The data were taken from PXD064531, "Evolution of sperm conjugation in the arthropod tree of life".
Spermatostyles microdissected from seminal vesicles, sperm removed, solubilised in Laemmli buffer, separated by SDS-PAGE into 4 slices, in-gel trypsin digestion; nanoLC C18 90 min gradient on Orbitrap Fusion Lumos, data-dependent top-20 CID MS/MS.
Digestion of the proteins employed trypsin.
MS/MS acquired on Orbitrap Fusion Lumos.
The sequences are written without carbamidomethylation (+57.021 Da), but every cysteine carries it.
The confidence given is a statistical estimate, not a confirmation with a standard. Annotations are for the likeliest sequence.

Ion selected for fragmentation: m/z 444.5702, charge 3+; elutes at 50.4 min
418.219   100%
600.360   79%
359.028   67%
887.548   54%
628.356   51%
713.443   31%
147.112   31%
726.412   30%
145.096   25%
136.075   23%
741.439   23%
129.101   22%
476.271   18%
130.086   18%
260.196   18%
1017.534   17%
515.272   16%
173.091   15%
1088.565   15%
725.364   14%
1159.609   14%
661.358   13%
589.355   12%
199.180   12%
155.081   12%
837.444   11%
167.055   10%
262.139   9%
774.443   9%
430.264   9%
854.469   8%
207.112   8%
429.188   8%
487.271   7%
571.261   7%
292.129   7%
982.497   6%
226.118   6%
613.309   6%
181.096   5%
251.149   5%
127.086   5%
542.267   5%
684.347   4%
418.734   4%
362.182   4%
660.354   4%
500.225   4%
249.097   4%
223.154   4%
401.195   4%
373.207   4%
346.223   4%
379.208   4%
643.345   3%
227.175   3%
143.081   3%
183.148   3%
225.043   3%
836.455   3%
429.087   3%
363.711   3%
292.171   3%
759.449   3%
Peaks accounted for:
m/z 147.112: y1 +K
m/z 262.139: y2 +D
m/z 476.271: y4 +LT
m/z 589.355: y5 +I
m/z 726.412: y6 +H
m/z 363.711: y6²⁺
m/z 854.469: y7 +Q
m/z 1017.534: y8 +Y
m/z 1088.565: y9 +A
m/z 1159.609: y10 +A
m/z 173.091: b2 +AT
m/z 129.101: y1-H2O
m/z 130.086: y1-NH3
m/z 836.455: y7-H2O
m/z 837.444: y7-NH3
m/z 418.734: y7-H2O²⁺
m/z 155.081: b2-H2O
m/z 226.118: b3-H2O
m/z 145.096: a2
m/z 379.208: int QHI
m/z 429.188: int YQH
m/z 500.225: int AYQH
m/z 542.267: int YQHI
m/z 136.075: imm. Y
Potential peptides:
- ATAAYQHILTDK	very high
Elemental formula: C59H94N16O19 | Calculated mass: 1330.6881 Da | Error: +0.5 ppm | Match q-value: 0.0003 | Order not shown by the fragments: A1-T2, L9-T10